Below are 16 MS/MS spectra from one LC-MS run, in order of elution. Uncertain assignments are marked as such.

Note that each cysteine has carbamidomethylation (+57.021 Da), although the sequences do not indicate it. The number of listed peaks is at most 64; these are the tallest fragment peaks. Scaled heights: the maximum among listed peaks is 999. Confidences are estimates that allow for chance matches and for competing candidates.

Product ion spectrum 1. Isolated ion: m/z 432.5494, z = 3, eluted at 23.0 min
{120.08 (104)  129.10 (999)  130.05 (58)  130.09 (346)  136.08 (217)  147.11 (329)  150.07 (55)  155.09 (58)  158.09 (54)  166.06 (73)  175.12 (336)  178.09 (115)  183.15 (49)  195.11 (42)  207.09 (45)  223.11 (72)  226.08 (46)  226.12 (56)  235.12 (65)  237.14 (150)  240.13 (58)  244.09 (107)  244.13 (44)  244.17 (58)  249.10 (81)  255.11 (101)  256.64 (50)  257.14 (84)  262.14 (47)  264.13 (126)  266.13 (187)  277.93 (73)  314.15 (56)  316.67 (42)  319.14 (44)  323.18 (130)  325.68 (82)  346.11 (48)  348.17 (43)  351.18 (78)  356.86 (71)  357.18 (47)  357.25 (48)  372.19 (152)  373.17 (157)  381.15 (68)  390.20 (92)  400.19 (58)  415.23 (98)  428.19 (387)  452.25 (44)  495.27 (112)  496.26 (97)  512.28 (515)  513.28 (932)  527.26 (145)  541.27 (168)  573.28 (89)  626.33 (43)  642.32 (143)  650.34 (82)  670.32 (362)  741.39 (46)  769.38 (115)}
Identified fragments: [(129.10, "y1-H2O"), (130.05, "a1"), (130.09, "y1-NH3"), (147.11, "y1"), (244.13, "y2-H2O"), (262.14, "y2"), (264.13, "y4^2"), (314.15, "b2"), (372.19, "y3-H2O"), (373.17, "y3-NH3"), (381.15, "HQD internal"), (390.20, "y3"), (400.19, "a3"), (428.19, "b3"), (527.26, "y4"), (541.27, "b4"), (626.33, "y5"), (642.32, "a5"), (670.32, "b5"), (741.39, "a6"), (769.38, "b6")]
Putative IDs: {"[Acetyl]-DRNLEVHQDK": "70%", "other": "30%"}

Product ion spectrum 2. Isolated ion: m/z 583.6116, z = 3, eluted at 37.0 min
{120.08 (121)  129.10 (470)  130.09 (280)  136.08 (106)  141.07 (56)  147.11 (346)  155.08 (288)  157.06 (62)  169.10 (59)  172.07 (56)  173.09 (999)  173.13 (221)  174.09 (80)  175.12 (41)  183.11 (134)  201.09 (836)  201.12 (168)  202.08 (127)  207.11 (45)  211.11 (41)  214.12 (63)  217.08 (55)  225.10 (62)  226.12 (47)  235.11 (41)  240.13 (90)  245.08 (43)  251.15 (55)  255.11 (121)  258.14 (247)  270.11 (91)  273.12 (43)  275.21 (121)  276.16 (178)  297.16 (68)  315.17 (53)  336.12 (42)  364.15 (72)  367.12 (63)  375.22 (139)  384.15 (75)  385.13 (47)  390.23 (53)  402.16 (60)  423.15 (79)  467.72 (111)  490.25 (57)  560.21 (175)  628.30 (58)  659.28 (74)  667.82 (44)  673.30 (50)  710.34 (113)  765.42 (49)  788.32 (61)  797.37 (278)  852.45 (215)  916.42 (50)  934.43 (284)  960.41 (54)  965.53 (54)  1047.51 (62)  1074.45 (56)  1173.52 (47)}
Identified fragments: [(129.10, "y1-H2O"), (130.09, "y1-NH3"), (136.08, "imm Y"), (147.11, "y1"), (172.07, "NG internal"), (173.09, "a2"), (201.09, "b2"), (214.12, "VN internal"), (225.10, "HS internal"), (251.15, "IH internal"), (255.11, "NGT-H2O internal"), (258.14, "y2-H2O"), (273.12, "NGT internal"), (276.16, "y2"), (336.12, "GYD internal"), (375.22, "y3"), (402.16, "NGTE internal"), (423.15, "SGYD internal"), (467.72, "y8^2"), (490.25, "y4"), (667.82, "y12^2"), (710.34, "y6"), (797.37, "y7"), (916.42, "y8-H2O"), (934.43, "y8"), (1047.51, "y9")]
Putative IDs: {"AEVNGTEIHSGYDVEK via the M+1 peak": "98%"}

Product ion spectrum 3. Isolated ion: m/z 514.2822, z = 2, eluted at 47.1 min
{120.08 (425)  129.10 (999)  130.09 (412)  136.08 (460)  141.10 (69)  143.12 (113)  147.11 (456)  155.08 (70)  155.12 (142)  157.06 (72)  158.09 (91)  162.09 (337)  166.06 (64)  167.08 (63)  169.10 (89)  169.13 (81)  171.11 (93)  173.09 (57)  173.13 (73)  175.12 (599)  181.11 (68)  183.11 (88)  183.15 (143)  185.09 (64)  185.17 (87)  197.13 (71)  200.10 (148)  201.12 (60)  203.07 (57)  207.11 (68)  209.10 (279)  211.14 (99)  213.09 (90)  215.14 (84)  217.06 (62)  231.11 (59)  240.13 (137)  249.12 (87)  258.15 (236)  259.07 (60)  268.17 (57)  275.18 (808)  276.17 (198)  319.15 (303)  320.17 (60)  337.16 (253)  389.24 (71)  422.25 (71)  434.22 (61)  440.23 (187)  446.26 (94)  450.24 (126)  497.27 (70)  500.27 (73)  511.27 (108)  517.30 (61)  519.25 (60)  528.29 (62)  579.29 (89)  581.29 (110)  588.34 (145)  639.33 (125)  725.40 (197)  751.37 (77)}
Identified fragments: [(129.10, "y1-H2O"), (130.09, "y1-NH3"), (136.08, "imm Y"), (147.11, "y1"), (162.09, "a1"), (258.15, "y2-H2O"), (275.18, "a2"), (320.17, "b5^2"), (337.16, "HAQ internal"), (389.24, "y3"), (440.23, "b3"), (500.27, "y4-NH3"), (511.27, "b4"), (517.30, "y4"), (588.34, "y5"), (639.33, "b5"), (725.40, "y6")]
Putative IDs: {"[Delta:H(2)C(2)]-YIHAQIEK": "85%", "other": "15%"}

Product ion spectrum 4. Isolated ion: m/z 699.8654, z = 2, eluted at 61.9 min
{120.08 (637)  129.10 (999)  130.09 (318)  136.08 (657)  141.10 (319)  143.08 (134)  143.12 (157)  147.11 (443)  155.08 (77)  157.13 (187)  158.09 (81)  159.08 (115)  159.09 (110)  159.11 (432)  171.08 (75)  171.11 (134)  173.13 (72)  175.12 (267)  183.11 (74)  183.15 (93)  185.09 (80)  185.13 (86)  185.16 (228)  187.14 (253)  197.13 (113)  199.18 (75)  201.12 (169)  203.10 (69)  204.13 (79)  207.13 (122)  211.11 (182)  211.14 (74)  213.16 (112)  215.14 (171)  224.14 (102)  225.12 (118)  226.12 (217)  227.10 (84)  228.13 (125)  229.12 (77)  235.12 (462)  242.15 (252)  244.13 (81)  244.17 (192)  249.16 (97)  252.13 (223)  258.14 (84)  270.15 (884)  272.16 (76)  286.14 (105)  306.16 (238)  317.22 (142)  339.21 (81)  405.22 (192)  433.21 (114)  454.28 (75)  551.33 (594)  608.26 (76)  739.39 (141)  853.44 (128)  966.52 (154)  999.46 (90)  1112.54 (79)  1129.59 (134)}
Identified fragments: [(129.10, "y1-H2O"), (130.09, "y1-NH3"), (136.08, "imm Y"), (147.11, "y1"), (242.15, "a2"), (252.13, "b2-H2O"), (270.15, "b2"), (306.16, "PHA internal"), (317.22, "y3"), (405.22, "PHAV internal"), (433.21, "b3"), (454.28, "y4"), (551.33, "y5"), (739.39, "y7"), (853.44, "y8"), (966.52, "y9"), (1129.59, "y10")]
Putative IDs: {"[Acetyl]-VQYLNGMPHAVK": "85%", "other": "15%"}

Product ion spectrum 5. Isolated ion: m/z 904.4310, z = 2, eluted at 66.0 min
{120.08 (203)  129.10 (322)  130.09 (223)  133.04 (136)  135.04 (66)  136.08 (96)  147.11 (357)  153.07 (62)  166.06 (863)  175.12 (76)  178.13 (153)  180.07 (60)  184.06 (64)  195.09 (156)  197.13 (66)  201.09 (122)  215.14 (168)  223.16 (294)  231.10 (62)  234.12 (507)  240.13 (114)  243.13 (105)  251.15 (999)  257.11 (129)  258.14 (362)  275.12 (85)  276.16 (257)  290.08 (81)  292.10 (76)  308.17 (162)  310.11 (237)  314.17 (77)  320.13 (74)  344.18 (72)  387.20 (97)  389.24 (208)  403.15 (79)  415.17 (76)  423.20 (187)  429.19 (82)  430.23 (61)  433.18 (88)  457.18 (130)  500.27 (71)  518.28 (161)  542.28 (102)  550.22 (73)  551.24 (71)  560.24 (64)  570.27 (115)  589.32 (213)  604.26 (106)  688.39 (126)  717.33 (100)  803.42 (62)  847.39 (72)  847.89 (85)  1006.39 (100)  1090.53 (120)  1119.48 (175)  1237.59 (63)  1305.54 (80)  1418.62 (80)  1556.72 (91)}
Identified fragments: [(120.08, "imm F"), (129.10, "y1-H2O"), (130.09, "y1-NH3"), (147.11, "y1"), (195.09, "HG internal"), (201.09, "AE internal"), (215.14, "EI-CO internal"), (223.16, "a2"), (231.10, "TE internal"), (243.13, "EI internal"), (251.15, "b2"), (258.14, "y2-H2O"), (276.16, "y2"), (308.17, "b3"), (310.11, "HGD internal"), (314.17, "AEI internal"), (320.13, "GDF internal"), (389.24, "y3"), (403.15, "GTED internal"), (423.20, "b4"), (457.18, "HGDF internal"), (500.27, "y4-H2O"), (518.28, "y4"), (551.24, "b10-H2O^2"), (560.24, "b10^2"), (570.27, "b5"), (589.32, "y5"), (688.39, "y6"), (717.33, "b6"), (803.42, "y7"), (847.39, "y15^2"), (847.89, "y15^2 iso1"), (1090.53, "y10"), (1119.48, "b10"), (1237.59, "y11"), (1418.62, "b13"), (1556.72, "y14")]
Putative IDs: {"IHGDFFGTEDVAEIEK via the M+1 peak": "99%"}

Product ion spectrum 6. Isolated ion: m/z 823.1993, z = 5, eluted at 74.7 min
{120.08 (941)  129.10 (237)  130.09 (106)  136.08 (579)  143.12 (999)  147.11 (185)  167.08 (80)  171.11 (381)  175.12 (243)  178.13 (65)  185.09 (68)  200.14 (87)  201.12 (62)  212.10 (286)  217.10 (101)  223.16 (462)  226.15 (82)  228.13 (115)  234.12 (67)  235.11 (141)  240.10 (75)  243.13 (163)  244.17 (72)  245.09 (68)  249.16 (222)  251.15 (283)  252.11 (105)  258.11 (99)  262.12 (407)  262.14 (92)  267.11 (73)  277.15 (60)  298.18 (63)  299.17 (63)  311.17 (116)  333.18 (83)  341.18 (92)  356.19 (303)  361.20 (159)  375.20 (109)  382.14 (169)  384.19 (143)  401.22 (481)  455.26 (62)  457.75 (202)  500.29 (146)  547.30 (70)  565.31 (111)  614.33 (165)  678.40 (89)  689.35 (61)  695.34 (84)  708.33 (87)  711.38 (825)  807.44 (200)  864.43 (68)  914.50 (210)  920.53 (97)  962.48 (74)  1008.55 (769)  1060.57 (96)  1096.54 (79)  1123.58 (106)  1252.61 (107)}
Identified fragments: [(120.08, "imm F"), (136.08, "imm Y"), (143.12, "a2"), (167.08, "PS-H2O internal"), (171.11, "b2"), (175.12, "y1"), (185.09, "PS internal"), (200.14, "NL-CO internal"), (201.12, "SI internal"), (212.10, "PN internal"), (228.13, "NL internal"), (234.12, "FN-CO internal"), (252.11, "HN internal"), (262.12, "FN internal"), (267.11, "HE internal"), (298.18, "PSI internal"), (299.17, "NLA internal"), (311.17, "PNV internal"), (356.19, "y6^2"), (375.20, "FNL internal"), (382.14, "HED internal"), (384.19, "y3-NH3"), (401.22, "y3"), (500.29, "y4"), (614.33, "y5"), (689.35, "y20^3"), (695.34, "y12^2"), (711.38, "y6"), (807.44, "y7-NH3"), (1008.55, "y9"), (1123.58, "y10"), (1252.61, "y11")]
Putative IDs: {"AVFNLASAHNYGVVYDYCGHGVGLGVHEDPSIPNVPER via the M+2 peak": "80%", "other": "20%"}

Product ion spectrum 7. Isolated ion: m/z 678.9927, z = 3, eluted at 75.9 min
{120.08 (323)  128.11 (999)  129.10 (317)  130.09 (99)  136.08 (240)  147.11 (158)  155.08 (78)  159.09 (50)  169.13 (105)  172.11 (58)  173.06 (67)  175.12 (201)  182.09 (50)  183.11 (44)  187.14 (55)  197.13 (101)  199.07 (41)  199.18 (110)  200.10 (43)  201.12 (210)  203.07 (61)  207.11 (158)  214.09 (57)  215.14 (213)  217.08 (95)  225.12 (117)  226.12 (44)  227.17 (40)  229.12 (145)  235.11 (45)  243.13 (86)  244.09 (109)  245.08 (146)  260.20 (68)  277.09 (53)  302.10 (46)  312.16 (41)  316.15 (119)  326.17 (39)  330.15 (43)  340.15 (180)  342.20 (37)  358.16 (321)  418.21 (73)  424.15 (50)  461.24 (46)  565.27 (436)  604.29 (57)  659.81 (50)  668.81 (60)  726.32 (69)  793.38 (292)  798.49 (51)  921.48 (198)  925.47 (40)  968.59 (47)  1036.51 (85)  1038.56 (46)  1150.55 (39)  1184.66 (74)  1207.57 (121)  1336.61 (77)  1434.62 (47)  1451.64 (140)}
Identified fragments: [(120.08, "imm F"), (128.11, "a1"), (175.12, "y1"), (199.18, "LI-CO internal"), (201.12, "DL-CO internal"), (203.07, "SD internal"), (215.14, "a2"), (217.08, "DE-CO internal"), (225.12, "b2-H2O"), (227.17, "LI internal"), (229.12, "DL internal"), (243.13, "b2"), (244.09, "NE internal"), (245.08, "DE internal"), (302.10, "DEG internal"), (316.15, "SDL internal"), (340.15, "b3-H2O"), (342.20, "DLI internal"), (358.16, "b3"), (418.21, "y3"), (461.24, "y7^2"), (565.27, "y4"), (604.29, "y10^2"), (659.81, "y11-H2O^2"), (668.81, "y11^2"), (726.32, "y12^2"), (793.38, "y6"), (921.48, "y7"), (1036.51, "y8"), (1150.55, "y9"), (1207.57, "y10"), (1336.61, "y11"), (1434.62, "y12-NH3"), (1451.64, "y12")]
Putative IDs: {"[Acetyl]-LSDLIDEGNDKLDFNER": "80%", "other": "20%"}

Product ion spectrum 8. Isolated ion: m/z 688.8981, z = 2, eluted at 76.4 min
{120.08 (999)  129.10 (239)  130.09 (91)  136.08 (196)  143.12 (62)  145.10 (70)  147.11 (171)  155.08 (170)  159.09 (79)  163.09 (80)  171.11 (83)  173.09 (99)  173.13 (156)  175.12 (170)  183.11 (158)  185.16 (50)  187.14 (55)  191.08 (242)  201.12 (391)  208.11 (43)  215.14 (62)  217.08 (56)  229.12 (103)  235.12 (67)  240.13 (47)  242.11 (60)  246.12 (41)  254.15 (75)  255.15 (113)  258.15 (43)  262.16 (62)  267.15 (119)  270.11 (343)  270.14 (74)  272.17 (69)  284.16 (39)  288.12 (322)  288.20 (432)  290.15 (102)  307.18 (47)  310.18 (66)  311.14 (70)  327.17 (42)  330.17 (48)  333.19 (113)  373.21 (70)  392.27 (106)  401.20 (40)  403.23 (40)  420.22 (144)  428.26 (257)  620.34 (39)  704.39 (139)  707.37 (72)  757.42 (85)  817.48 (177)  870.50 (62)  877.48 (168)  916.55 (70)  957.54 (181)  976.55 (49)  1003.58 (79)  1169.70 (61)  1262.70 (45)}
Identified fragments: [(173.13, "a2"), (175.12, "y1"), (183.11, "b2-H2O"), (201.12, "b2"), (254.15, "b3-H2O"), (288.20, "y2"), (330.17, "LTD internal"), (373.21, "b4"), (403.23, "y3"), (704.39, "y6"), (817.48, "y7"), (916.55, "y8"), (1003.58, "y9"), (1262.70, "y12")]
Putative IDs: {"ISATSVISLTDLR via the M+1 peak": "99%"}

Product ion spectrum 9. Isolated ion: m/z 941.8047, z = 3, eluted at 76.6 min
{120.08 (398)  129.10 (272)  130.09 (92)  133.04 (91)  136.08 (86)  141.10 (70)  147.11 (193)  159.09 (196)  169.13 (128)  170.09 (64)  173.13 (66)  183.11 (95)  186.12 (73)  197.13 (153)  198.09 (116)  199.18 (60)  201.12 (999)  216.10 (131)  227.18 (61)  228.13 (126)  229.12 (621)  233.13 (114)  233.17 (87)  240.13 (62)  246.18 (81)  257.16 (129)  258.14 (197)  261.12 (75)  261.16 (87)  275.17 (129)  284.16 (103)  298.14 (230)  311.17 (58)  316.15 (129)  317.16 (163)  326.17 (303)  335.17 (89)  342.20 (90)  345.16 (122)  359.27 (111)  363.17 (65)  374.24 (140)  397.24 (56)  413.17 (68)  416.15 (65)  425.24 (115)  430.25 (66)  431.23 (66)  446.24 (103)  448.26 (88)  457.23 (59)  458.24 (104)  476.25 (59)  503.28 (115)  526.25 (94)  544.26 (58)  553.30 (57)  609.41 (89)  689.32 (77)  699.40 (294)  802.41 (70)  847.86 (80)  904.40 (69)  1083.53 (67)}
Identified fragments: [(129.10, "y1-H2O"), (130.09, "y1-NH3"), (133.04, "imm C(cam)"), (136.08, "imm Y"), (147.11, "y1"), (201.12, "a2"), (229.12, "b2"), (246.18, "y2"), (298.14, "IDS-H2O internal"), (316.15, "IDS internal"), (342.20, "b3"), (359.27, "y3"), (457.23, "b4"), (526.25, "b5-H2O"), (544.26, "b5"), (609.41, "y5"), (1083.53, "y19^2")]
Putative IDs: {"DIIDSITACSEYTSGTDRIDHLLVK via the M+1 peak": "90%"}

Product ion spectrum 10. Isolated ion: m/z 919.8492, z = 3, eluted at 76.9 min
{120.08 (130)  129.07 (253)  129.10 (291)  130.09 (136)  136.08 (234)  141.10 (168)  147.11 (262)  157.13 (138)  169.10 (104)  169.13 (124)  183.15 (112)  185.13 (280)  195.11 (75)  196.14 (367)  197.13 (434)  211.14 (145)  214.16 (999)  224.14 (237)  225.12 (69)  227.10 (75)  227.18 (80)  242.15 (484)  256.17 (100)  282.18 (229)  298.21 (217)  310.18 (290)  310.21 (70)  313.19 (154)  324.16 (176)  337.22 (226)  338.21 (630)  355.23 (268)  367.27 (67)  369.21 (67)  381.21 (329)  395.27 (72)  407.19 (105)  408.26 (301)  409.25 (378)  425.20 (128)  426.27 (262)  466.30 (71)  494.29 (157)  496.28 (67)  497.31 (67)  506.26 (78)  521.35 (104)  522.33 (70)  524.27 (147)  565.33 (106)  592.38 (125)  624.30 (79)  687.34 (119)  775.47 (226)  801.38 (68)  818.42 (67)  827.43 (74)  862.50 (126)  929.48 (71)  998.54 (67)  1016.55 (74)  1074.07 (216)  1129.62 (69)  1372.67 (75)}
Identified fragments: [(129.10, "y1-H2O"), (130.09, "y1-NH3"), (136.08, "imm Y"), (141.10, "AP-CO internal"), (147.11, "y1"), (157.13, "LA-CO internal"), (169.10, "AP internal"), (183.15, "PL-CO internal"), (185.13, "LA internal"), (195.11, "PP internal"), (211.14, "PL internal"), (214.16, "a2"), (224.14, "b2-H2O"), (225.12, "b2-NH3"), (227.10, "PE internal"), (227.18, "IL internal"), (242.15, "b2"), (256.17, "AIA internal"), (282.18, "IAP internal"), (298.21, "ILA internal"), (310.18, "y2"), (324.16, "PPE internal"), (337.22, "b3-H2O"), (338.21, "b3-NH3"), (355.23, "b3"), (369.21, "SPLA internal"), (381.21, "y3"), (395.27, "PLAI internal"), (408.26, "b4-H2O"), (409.25, "b4-NH3"), (425.20, "PPET internal"), (426.27, "b4"), (466.30, "PLAIA internal"), (494.29, "y4"), (521.35, "b5-H2O"), (522.33, "b5-NH3"), (524.27, "PPETV internal"), (565.33, "y5"), (592.38, "b6-H2O"), (687.34, "PPETVY internal"), (775.47, "y7"), (862.50, "y8"), (1016.55, "y18-H2O^2"), (1074.07, "y19^2")]
Putative IDs: {"QILAIAPPETVYNKENLSPLAIAYK via the M+1 peak": "90%"}

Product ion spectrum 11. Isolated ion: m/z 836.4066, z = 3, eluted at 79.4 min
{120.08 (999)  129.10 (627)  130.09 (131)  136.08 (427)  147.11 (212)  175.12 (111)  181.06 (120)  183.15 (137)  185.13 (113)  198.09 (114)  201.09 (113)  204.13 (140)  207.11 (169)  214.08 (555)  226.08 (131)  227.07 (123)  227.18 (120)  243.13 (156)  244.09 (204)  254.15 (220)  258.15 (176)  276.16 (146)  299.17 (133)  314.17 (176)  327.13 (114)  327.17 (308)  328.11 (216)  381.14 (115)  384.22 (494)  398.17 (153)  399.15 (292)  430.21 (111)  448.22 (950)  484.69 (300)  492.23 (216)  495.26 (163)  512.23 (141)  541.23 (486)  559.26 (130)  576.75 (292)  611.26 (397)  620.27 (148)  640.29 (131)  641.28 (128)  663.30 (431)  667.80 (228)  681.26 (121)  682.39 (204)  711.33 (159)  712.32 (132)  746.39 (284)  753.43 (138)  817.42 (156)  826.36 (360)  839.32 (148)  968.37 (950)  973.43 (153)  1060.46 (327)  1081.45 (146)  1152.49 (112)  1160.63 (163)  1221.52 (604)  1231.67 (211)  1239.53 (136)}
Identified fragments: [(120.08, "imm F"), (129.10, "y1-H2O"), (130.09, "y1-NH3"), (136.08, "imm Y"), (147.11, "y1"), (226.08, "b2-H2O"), (227.07, "b2-NH3"), (244.09, "b2"), (258.15, "y2-H2O"), (276.16, "y2"), (314.17, "ALE internal"), (327.13, "b3-H2O"), (328.11, "b3-NH3"), (398.17, "b4-H2O"), (399.15, "b4-NH3"), (492.23, "y4"), (495.26, "FISF internal"), (512.23, "b5-NH3"), (640.29, "b6-H2O"), (641.28, "b6-NH3"), (663.30, "y6"), (711.33, "y12^2"), (712.32, "b7-NH3"), (826.36, "y7"), (973.43, "y8"), (1060.46, "y9")]
Putative IDs: {"QDTALEALKDTFISFYGNSEEK via the M+1 peak": "90%"}

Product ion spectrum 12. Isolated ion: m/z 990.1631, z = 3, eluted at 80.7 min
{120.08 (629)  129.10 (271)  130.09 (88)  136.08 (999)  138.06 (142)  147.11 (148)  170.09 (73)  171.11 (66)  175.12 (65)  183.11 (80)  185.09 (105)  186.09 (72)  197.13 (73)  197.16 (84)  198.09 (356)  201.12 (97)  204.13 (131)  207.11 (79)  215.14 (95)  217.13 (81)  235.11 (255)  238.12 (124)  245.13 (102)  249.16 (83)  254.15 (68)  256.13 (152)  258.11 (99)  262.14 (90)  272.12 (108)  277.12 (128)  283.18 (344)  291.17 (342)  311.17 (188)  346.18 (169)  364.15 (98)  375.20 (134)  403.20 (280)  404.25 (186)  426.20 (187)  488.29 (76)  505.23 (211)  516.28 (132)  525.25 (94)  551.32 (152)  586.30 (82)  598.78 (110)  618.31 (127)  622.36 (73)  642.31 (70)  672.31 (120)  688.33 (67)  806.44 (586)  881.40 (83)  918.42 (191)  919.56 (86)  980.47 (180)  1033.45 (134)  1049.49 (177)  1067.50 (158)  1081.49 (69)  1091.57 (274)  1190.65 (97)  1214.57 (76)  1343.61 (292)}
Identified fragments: [(120.08, "imm F"), (129.10, "y1-H2O"), (130.09, "y1-NH3"), (147.11, "y1"), (235.11, "a2"), (262.14, "y2"), (505.23, "y5"), (618.31, "y6"), (980.47, "b17-H2O^2")]
Putative IDs: {"DFPFLKELEGQ[Deamidated]EIITTDGTTLLGADDK via the M+1 peak": "50%", "DFPFLKELEGQEIITTDGTTLLGADDK via the M+2 peak": "10%", "other": "40%"}
The extra dalton could be deamidation or an isotope peak.

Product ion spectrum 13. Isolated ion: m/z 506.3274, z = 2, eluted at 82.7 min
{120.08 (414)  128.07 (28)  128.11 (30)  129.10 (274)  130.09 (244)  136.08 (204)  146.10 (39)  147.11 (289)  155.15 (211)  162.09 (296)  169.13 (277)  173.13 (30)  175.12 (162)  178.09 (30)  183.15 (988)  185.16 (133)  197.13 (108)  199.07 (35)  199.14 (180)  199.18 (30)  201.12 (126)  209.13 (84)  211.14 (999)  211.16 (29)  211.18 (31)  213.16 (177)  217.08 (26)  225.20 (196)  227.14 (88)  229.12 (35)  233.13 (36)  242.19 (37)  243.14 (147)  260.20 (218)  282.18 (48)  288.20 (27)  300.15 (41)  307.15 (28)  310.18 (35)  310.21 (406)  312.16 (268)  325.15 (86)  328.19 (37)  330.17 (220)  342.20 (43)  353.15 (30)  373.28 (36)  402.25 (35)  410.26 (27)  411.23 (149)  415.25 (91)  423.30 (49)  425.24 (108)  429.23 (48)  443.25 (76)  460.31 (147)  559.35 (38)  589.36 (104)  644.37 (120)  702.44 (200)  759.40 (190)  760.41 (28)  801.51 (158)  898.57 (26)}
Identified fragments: [(129.10, "y1-H2O"), (130.09, "y1-NH3"), (147.11, "y1"), (173.13, "SL-CO internal"), (183.15, "a2"), (185.16, "VL-CO internal"), (199.07, "ES-H2O internal"), (201.12, "SL internal"), (211.14, "b2"), (213.16, "VL internal"), (217.08, "ES internal"), (242.19, "y2-H2O"), (243.14, "LE internal"), (260.20, "y2"), (310.21, "b3"), (312.16, "LES-H2O internal"), (330.17, "LES internal"), (342.20, "VLE internal"), (373.28, "y3"), (423.30, "b4"), (429.23, "VLES internal"), (443.25, "LESL internal"), (460.31, "y4"), (589.36, "y5"), (702.44, "y6"), (801.51, "y7")]
Putative IDs: {"[Delta:H(2)C(2)]-IAVLESLLK": "85%", "other": "15%"}

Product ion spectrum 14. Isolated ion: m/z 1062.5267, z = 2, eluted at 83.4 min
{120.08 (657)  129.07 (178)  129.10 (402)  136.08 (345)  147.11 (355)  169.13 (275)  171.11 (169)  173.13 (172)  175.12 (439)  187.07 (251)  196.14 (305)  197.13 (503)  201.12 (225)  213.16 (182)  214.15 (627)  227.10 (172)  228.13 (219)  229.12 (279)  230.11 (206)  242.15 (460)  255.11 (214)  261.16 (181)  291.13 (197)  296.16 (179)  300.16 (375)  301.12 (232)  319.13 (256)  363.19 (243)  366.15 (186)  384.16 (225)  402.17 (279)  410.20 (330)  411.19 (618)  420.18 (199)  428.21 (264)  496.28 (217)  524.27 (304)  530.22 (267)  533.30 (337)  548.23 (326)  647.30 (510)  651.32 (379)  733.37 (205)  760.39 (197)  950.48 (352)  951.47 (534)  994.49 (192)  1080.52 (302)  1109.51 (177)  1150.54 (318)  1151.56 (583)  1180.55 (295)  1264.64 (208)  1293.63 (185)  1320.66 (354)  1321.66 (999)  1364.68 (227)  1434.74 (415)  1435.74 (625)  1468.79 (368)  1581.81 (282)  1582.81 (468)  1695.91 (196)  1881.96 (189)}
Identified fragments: [(120.08, "imm F"), (129.10, "y1-H2O"), (147.11, "y1"), (291.13, "a2"), (300.16, "IAD internal"), (301.12, "b2-H2O"), (319.13, "b2"), (363.19, "y3"), (402.17, "b3-H2O"), (420.18, "b3"), (530.22, "b4-H2O"), (533.30, "y5"), (548.23, "b4"), (647.30, "b5"), (733.37, "y7"), (760.39, "b6"), (994.49, "y9"), (1109.51, "y10"), (1180.55, "y11"), (1293.63, "y12"), (1364.68, "y13")]
Putative IDs: {"[Acetyl]-EFTQVLAIADFNAEGLSEK": "85%", "other": "15%"}

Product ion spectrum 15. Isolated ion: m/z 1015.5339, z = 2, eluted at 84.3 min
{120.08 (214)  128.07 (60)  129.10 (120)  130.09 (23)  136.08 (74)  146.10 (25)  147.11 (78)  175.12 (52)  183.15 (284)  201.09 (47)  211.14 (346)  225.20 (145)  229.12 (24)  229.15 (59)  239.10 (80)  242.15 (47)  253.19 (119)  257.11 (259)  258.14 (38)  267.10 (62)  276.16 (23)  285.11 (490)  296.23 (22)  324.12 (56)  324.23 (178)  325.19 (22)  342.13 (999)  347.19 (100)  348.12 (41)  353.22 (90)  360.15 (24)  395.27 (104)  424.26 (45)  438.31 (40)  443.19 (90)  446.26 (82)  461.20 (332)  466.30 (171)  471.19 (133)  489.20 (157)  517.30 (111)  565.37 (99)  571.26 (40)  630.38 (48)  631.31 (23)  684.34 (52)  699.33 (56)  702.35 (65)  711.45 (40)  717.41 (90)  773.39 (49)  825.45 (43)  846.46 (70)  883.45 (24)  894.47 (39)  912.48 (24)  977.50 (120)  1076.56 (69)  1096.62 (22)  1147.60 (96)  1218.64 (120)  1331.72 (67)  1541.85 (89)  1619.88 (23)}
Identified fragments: [(120.08, "imm F"), (128.07, "a1"), (129.10, "y1-H2O"), (130.09, "y1-NH3"), (147.11, "y1"), (183.15, "PL-CO internal"), (201.09, "AE internal"), (211.14, "PL internal"), (242.15, "AAV internal"), (257.11, "a2"), (258.14, "y2-H2O"), (267.10, "b2-H2O"), (276.16, "y2"), (285.11, "b2"), (324.12, "b3-H2O"), (324.23, "PLI internal"), (342.13, "b3"), (347.19, "y3"), (348.12, "MES internal"), (395.27, "PLIA internal"), (446.26, "y4"), (461.20, "a4"), (466.30, "PLIAA internal"), (471.19, "b4-H2O"), (489.20, "b4"), (517.30, "y5"), (565.37, "PLIAAV internal"), (630.38, "y6"), (699.33, "b6"), (717.41, "y7"), (846.46, "y8"), (883.45, "b8"), (977.50, "y9"), (1076.56, "y10"), (1147.60, "y11"), (1218.64, "y12"), (1331.72, "y13"), (1541.85, "y15")]
Putative IDs: {"[Delta:H(2)C(2)]-EEGFPLIAAVMESIAVAEK": "90%"}

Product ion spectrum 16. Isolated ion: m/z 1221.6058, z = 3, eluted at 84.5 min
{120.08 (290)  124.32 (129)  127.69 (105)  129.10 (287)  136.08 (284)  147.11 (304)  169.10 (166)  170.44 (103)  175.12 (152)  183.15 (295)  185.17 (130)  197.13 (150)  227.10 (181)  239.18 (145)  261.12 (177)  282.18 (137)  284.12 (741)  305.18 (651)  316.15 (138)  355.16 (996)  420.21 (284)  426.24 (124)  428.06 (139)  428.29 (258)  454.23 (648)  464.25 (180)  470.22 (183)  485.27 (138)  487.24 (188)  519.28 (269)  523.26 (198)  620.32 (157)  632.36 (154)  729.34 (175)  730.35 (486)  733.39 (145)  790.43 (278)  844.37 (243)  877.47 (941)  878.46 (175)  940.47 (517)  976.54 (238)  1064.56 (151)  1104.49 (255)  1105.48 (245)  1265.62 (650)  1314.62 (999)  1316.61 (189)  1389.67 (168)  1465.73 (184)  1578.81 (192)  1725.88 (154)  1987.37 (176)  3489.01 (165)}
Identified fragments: [(129.10, "y1-H2O"), (136.08, "imm Y"), (147.11, "y1"), (169.10, "PA internal"), (227.10, "EP internal"), (261.12, "PY internal"), (282.18, "IPA internal"), (284.12, "PAD internal"), (305.18, "y3"), (316.15, "SVE internal"), (355.16, "PADA internal"), (420.21, "y4"), (454.23, "PADAV internal"), (470.22, "PEKD internal"), (519.28, "y5"), (632.36, "y6"), (729.34, "b7"), (730.35, "PEKDPY internal"), (790.43, "y8"), (844.37, "b8"), (877.47, "y9"), (976.54, "y10"), (1104.49, "b10"), (1265.62, "y13"), (1314.62, "b12"), (1465.73, "y15"), (1578.81, "y16")]
Putative IDs: {"SASEPEKDPYPIPADAVSVEITVSDSVSGTLVDGTK via the M+2 peak": "90%"}

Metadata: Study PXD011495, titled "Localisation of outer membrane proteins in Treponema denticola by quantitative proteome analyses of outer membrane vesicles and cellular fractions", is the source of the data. The origin of the sample is Treponema denticola ATCC 35405. Conditions of this sample: strain: ATCC 35405. Digestion protease: trypsin. MS/MS on Q Exactive, fragmentation by HCD.